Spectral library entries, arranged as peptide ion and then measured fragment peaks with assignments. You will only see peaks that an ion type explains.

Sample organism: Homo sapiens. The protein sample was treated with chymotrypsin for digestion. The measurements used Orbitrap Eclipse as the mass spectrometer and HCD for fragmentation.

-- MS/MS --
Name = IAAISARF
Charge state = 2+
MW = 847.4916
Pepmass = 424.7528
# Product m/z,Rel. Int. (%),annotation
120.081,24.3,imm F
157.134,52.9,a(2)+
159.077,5.6,int SA
166.086,8.8,y(1)+
183.113,3.4,int IS-H2O
185.129,49.4,b(2)+
201.123,4.6,int IS
254.151,6.4,int AIS-H2O
256.166,14.0,b(3)+
272.161,3.2,int AIS
305.161,10.0,y(2)-NH3+
393.225,5.1,y(3)+
463.231,3.5,y(4)-NH3+
480.257,46.6,y(4)+
593.341,29.8,y(5)+
647.353,2.9,y(6)-NH3+
664.378,100.0,y(6)+
735.415,78.6,y(7)+
Estimated probability: 0.99

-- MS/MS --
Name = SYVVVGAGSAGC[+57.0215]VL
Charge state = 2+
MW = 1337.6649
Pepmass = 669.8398
# Product m/z,Rel. Int. (%),annotation
132.101,10.5,y(1)+
133.043,6.7,imm C(cam)
136.076,8.9,imm Y
171.149,4.7,int VV-CO
199.144,7.1,int VV
218.059,8.3,int GC[+57.0215]
223.107,39.6,a(2)+
231.170,17.7,y(2)+
232.111,5.2,int C[+57.0215]V-CO
251.102,82.4,b(2)+
260.106,7.3,int C[+57.0215]V
273.118,4.6,int GAGS
289.096,8.4,int AGC[+57.0215]
317.128,9.8,int GC[+57.0215]V
332.160,7.0,b(3)-H2O+
350.171,100.0,b(3)+
388.164,3.9,int AGC[+57.0215]V
391.202,4.5,y(3)+
421.244,10.1,a(4)+
431.228,10.0,b(4)-H2O+
449.239,49.8,b(4)+
530.298,3.6,b(5)-H2O+
548.307,11.1,b(5)+
587.316,4.3,b(6)-H2O+
658.357,4.0,b(7)-H2O+
663.312,6.8,y(7)+
676.364,7.0,b(7)+
733.388,5.4,b(8)+
791.370,12.0,y(9)+
802.407,5.8,b(9)-H2O+
820.416,5.7,b(9)+
873.443,4.9,b(10)-H2O+
890.438,10.0,y(10)+
Estimated probability: 0.99